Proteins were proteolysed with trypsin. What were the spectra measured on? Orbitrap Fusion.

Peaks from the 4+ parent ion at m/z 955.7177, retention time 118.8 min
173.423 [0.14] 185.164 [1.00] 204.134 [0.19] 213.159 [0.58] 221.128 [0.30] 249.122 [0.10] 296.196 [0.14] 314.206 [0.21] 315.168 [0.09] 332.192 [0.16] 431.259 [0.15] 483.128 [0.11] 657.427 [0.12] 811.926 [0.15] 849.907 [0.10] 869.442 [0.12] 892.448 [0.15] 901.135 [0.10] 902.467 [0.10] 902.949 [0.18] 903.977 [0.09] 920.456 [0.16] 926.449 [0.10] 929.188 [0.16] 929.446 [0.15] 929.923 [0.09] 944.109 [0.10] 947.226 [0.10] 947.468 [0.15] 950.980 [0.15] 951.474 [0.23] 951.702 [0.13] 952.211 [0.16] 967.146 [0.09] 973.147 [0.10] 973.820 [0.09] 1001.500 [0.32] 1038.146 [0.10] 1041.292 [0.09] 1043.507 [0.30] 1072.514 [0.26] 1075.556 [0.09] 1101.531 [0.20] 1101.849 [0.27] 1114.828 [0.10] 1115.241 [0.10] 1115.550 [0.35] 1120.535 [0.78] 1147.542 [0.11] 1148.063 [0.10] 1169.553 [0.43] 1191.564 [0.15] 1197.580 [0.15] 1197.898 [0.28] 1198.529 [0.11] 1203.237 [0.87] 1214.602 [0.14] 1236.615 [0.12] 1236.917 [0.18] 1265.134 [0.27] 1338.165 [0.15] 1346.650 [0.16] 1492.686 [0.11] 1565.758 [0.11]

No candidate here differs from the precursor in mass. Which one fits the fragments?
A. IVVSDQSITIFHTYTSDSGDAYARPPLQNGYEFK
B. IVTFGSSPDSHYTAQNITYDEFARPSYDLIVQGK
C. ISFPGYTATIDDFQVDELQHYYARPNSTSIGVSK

It is B, IVTFGSSPDSHYTAQNITYDEFARPSYDLIVQGK.

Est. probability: 99%
Peak labels: 204.134 y2+, 332.192 y3+, 431.259 y4+, 657.427 y6+, 811.926 y14++, 869.442 y15++, 950.980 y16++, 1001.500 y17++, 1214.602 y21++, 1265.134 y22++, 1346.650 y23++, 1043.507 y27+++, 1072.514 y28+++, 1101.531 y29+++, 1120.535 y30+++, 1169.553 y31+++, 1203.237 y32+++, 213.159 b2+, 314.206 b3+, 315.168 y3-NH3+, 1338.165 y23-NH3++, 296.196 b3-H2O+, 185.164 a2+, 221.128 internal TF-CO, 249.122 internal TF, 951.474 y16++ 13C